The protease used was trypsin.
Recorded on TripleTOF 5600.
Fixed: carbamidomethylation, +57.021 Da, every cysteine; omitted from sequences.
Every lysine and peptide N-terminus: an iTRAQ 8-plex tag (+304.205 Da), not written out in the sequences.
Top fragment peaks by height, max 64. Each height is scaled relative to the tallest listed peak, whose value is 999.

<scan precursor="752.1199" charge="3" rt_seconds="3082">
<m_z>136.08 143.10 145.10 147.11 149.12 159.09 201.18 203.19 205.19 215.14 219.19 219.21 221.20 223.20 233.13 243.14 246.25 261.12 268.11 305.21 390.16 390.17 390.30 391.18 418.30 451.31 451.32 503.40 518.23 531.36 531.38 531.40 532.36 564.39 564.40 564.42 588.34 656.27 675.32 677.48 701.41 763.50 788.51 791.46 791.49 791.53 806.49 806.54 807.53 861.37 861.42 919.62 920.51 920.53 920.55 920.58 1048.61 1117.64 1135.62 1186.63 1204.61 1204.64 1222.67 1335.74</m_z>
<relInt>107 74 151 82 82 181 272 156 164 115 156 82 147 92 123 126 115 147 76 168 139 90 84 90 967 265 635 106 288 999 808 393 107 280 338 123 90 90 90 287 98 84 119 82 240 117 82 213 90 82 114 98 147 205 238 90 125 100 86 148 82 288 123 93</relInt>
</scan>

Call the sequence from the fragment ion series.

The neutral mass of the precursor (m/z 752.1199, 3+) is 2253.338 Da.

From a start of water plus a proton (19.018), the y ions read from the C-terminal end:
y1 451.32: +432.30 = K(+304.21)
y2 564.40: +113.08 = L/I
y3 677.48: +113.08 = L/I
y4 806.54: +129.06 = E
y5 919.62: +113.08 = L/I
What remains between the final y ion and the whole peptide (MH+)? 1334.73 = an unread stretch

The b series is read from the N-terminus and starts from a proton (1.007):
b1 418.30: +417.29 = L/I with the terminal +304.21
b2 531.38: +113.08 = L/I
b4 791.49: +260.11 = a gap that could be L/I + M(+15.99), or P + Y
b5 920.53: +129.04 = E
b7 1135.62: +215.09 = a gap that could be N + T, or Q + S
b8 1222.67: +87.05 = S
b9 1335.74: +113.07 = L/I

The steps fix LL(260.11 Da)E(215.09 Da)SLLELLK, where a mass stands for residues that they leave open. L stands for leucine or isoleucine, which have the same mass.

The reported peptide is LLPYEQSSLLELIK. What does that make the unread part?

260.11 = PY (calculated 260.116)
215.09 = QS (calculated 215.091)
Total: 2253.345 Da calculated, 2253.338 Da from the precursor.

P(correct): 0.99
Ion assignments: y(1) = 451.32 | y(2) = 564.40 | y(3) = 677.48 | y(4) = 806.54 | y(5) = 919.62 | b(1) = 418.30 | b(2) = 531.38 | b(4) = 791.49 | b(5) = 920.53 | b(6) = 1048.61 | b(7) = 1135.62 | b(8) = 1222.67 | b(9) = 1335.74 | y(4)-H2O = 788.51 | y(5)-H2O(2+) = 451.31 | b(7)-H2O = 1117.64 | b(8)-H2O = 1204.64 | a(1) = 390.30 | a(4) = 763.50 | int LE-CO = 215.14 | int PY-CO = 233.13 | int LE = 243.14 | int PY = 261.12 | int PYEQ = 518.23 | immonium Y = 136.08